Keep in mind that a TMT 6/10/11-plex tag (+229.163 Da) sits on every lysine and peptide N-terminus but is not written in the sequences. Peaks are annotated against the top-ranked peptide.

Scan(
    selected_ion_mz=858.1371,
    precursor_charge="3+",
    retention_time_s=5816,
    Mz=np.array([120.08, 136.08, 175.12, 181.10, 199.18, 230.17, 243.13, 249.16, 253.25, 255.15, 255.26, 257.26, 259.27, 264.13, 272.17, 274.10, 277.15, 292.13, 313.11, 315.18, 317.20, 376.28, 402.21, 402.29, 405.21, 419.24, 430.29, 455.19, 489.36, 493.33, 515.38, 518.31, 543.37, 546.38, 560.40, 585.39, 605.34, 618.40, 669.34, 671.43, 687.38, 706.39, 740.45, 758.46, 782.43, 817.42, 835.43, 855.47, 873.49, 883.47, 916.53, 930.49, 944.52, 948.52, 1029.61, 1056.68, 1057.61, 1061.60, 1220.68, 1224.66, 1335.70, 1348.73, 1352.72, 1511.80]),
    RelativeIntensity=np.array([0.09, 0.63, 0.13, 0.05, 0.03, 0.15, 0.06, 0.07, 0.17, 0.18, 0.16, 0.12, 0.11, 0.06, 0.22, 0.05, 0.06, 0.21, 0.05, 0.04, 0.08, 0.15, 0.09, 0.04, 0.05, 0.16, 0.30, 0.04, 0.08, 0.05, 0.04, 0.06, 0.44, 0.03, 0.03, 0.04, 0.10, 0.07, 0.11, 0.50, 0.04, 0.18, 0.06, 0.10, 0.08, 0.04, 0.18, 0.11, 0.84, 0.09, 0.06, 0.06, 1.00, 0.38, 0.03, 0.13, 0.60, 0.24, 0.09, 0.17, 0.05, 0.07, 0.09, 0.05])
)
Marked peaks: 120.08 is imm(F) | 136.08 is imm(Y) | 175.12 is y1 | 230.17 is intact tag | 243.13 is internal-LE | 249.16 is internal-LY-CO | 255.15 is y2-NH3 | 264.13 is internal-YQ-CO | 272.17 is y2 | 274.10 is internal-SDA | 277.15 is internal-LY | 292.13 is internal-YQ | 317.20 is b1 | 402.21 is y3-NH3 | 402.29 is a2 | 405.21 is internal-LYQ | 419.24 is y3 | 430.29 is b2 | 455.19 is internal-YQY | 515.38 is a3 | 518.31 is y4 | 543.37 is b3 | 605.34 is y5 | 671.43 is b4 | 706.39 is y6 | 740.45 is b5-H2O | 758.46 is b5 | 817.42 is y7-H2O | 835.43 is y7 | 855.47 is b6-H2O | 873.49 is b6 | 916.53 is a7 | 944.52 is b7 | 948.52 is y8 | 1029.61 is a8 | 1057.61 is b8 | 1061.60 is y9 | 1220.68 is b9 | 1224.66 is y10 | 1335.70 is y11-NH3 | 1348.73 is b10 | 1352.72 is y11 | 1511.80 is b11
Plausible peptides:
1) SLLQSDALYQYILETSVFPR: 99%
Modifications: only the fixed ones | Monoisotopic mass: 2571.3787 Da | Share of listed intensity explained: 83% | Cleavages seen: 19 of 19 | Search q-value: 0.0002 | Precursor neutral mass: 2571.389 Da | Stretches of unproven order: none

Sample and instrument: The material is from Lathyrus oleraceus subsp. oleraceus. Conditions of this sample: material: seed protein isolate. Proteins were digested with trypsin. The instrument used was Q Exactive.